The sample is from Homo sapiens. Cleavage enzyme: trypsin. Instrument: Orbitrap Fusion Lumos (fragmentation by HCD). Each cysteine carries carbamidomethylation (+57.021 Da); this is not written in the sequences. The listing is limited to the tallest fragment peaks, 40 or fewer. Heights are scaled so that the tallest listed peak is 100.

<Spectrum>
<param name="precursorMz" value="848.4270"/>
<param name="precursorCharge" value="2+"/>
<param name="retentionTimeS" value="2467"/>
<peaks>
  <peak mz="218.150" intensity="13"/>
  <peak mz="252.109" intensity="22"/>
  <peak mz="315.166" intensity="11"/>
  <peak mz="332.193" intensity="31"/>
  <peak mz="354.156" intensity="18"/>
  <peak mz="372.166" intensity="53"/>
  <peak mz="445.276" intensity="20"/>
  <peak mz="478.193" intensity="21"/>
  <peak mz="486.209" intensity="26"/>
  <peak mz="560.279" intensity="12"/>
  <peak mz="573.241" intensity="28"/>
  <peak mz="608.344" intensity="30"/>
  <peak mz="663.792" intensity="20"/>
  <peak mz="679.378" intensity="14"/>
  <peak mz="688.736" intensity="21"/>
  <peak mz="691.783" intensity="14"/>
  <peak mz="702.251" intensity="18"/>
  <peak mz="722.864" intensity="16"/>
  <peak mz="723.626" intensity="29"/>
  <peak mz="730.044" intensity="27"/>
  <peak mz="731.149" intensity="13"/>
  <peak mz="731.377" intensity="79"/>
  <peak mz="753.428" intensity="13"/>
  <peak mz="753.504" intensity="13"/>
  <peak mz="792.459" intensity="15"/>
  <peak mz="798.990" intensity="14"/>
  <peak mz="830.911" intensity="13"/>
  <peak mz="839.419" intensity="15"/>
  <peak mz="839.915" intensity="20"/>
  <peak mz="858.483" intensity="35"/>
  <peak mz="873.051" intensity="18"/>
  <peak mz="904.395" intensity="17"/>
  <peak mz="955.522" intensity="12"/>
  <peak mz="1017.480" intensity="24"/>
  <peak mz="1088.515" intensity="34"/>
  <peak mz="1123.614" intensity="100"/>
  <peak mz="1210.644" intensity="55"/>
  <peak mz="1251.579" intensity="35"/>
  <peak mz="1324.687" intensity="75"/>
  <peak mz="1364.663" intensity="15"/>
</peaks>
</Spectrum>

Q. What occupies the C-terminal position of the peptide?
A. Residue: lysine (K).

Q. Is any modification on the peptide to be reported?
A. Negative.

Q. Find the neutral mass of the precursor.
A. 1694.839 Da, obtained as 2 × (m/z − 1.00728).

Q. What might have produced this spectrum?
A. AYHNSPAYLAYINAK
How sure: firm

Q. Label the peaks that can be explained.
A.
- 218.150: y2
- 252.109: int HN
- 315.166: y3-NH3
- 332.193: y3
- 354.156: b3-H2O
- 372.166: b3
- 445.276: y4
- 486.209: b4
- 573.241: b5
- 608.344: y5
- 679.378: y6
- 722.864: y13-NH3++
- 731.377: y13++
- 792.459: y7
- 839.419: prec-H2O++
- 839.915: prec-NH3++
- 904.395: b8
- 955.522: y8
- 1017.480: b9
- 1088.515: b10
- 1123.614: y10
- 1210.644: y11
- 1251.579: b11
- 1324.687: y12
- 1364.663: b12